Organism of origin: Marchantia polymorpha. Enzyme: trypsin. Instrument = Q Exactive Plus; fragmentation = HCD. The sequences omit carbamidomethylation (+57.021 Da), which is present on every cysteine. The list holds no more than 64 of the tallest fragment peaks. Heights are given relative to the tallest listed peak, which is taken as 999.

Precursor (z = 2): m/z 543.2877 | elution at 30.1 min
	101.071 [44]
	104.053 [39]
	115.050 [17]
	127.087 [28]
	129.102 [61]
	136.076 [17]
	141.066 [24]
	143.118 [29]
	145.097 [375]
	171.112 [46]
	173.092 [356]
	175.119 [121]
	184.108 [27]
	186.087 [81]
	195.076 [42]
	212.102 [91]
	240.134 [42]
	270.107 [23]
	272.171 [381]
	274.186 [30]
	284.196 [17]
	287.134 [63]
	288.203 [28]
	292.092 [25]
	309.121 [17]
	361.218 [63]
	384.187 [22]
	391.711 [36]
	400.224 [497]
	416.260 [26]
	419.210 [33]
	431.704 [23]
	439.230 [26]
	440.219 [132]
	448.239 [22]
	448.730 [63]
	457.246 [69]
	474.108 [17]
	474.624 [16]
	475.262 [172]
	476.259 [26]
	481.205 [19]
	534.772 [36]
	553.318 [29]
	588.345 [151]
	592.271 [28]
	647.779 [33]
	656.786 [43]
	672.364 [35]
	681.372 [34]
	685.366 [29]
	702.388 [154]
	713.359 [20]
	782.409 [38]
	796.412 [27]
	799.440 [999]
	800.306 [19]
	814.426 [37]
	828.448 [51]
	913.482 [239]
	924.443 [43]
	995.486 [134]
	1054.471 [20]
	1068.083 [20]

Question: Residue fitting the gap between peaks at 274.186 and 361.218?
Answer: Taking the difference yields 87.032, in agreement with serine (S), residue mass 87.032.

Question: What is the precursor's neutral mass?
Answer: (m/z − 1.00728) × 2 = 1084.561 Da.

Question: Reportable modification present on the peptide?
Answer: Nope.

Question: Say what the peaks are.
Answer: 799.44 y7, 400.22 y7²⁺, 145.10 a2, 173.09 b2, 913.48 y8, 475.26 y4, 702.39 y6, 588.35 y5, 175.12 y1, 212.10 int NP, 186.09 int AN, 457.25 y8²⁺, 287.13 b3, 448.73 y8-NH3²⁺, 361.22 y3, 782.41 y7-NH3, 534.77 precursor-NH3²⁺, 391.71 y7-NH3²⁺, 274.19 y2, 685.37 y6-NH3, 184.11 int NP-CO, 439.23 int NPNI, 270.11 b3-NH3, 384.19 b4, 448.24 y8-H2O²⁺, 481.21 b5-NH3

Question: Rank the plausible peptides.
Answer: TANPNINSVR (very high)